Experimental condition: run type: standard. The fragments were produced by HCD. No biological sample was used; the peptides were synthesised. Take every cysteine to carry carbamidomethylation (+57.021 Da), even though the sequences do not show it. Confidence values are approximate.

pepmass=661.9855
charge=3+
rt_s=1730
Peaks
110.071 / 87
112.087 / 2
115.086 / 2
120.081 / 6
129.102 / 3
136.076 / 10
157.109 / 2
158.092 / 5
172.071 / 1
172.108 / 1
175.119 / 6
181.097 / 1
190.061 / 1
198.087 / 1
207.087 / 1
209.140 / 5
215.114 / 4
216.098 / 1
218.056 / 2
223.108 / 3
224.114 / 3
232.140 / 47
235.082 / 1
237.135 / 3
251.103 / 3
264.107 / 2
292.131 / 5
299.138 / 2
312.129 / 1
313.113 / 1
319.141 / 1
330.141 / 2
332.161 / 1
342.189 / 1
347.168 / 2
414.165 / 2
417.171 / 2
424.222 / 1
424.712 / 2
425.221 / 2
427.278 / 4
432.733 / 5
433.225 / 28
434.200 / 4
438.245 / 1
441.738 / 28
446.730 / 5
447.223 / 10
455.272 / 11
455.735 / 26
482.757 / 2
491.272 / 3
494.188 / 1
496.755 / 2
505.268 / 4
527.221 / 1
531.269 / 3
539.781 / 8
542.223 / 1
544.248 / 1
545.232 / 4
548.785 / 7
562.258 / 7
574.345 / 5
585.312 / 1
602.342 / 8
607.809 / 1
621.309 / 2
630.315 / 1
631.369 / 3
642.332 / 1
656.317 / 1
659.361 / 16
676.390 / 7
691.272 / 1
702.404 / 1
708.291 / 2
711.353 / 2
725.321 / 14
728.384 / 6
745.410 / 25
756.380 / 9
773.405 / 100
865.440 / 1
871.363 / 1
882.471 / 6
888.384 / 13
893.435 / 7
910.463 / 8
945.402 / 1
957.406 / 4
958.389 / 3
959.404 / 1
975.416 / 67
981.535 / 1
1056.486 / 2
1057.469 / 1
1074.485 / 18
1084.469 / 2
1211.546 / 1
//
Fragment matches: y(1) +R = 175.119, y(2) +G = 232.140, y(3) +D = 347.168, y(4) +S = 434.200, y(5) +Q = 562.258, y(6) +Y = 725.321, y(7) +Y = 888.384, y(8) +S = 975.416, y(9) +V = 1074.485, y(10) +H = 1211.546, b(4) = 342.189, b(5) +L = 455.272, b(6) +F = 602.342, b(7) +G = 659.361, b(8) +N = 773.405, b(9) +H = 910.463, b(9)(2+) = 455.735, b(10)(2+) +V = 505.268, b(11)(2+) +S = 548.785, b(12)(2+) +Y = 630.315, y(1)-H2O = 157.109, y(1)-NH3 = 158.092, y(2)-NH3 = 215.114, y(3)-NH3 = 330.141, y(4)-NH3 = 417.171, y(5)-H2O = 544.248, y(5)-NH3 = 545.232, y(6)-NH3 = 708.291, y(7)-NH3 = 871.363, y(8)-H2O = 957.406, y(8)-NH3 = 958.389, b(5)-NH3 = 438.245, b(6)-NH3 = 585.312, b(7)-NH3 = 642.332, b(8)-NH3 = 756.380, b(9)-NH3 = 893.435, b(9)-H2O(2+) = 446.730, b(9)-NH3(2+) = 447.223, b(10)-NH3(2+) = 496.755, b(11)-H2O(2+) = 539.781, b(12)-H2O(2+) = 621.309, a(5) = 427.278, a(6) = 574.345, a(7) = 631.369, a(8) = 745.410, a(9) = 882.471, int(GN) = 172.071, int(QS-H2O) = 198.087, int(HV-CO) = 209.140, int(QS) = 216.098, int(SY-CO) = 223.108, int(HV) = 237.135, int(SY) = 251.103, int(YQ) = 292.131, int(FGN) = 319.141, int(SYY) = 414.165, int(YQSD) = 494.188, int(SYYQ) = 542.223, Imm-H = 110.071, Imm-R-NH3 = 112.087, Imm-F = 120.081, Imm-Y = 136.076
Peptide call: RAGGLFGNHVSYYQSDGR
Certainty: 99%
PTMs: none
Formula: C86H126N28O27
Theoretical neutral mass: 1982.9347 Da
Precursor mass error: -0.0 ppm
Neutral mass: 1982.935 Da
Order taken from the database: R1-G4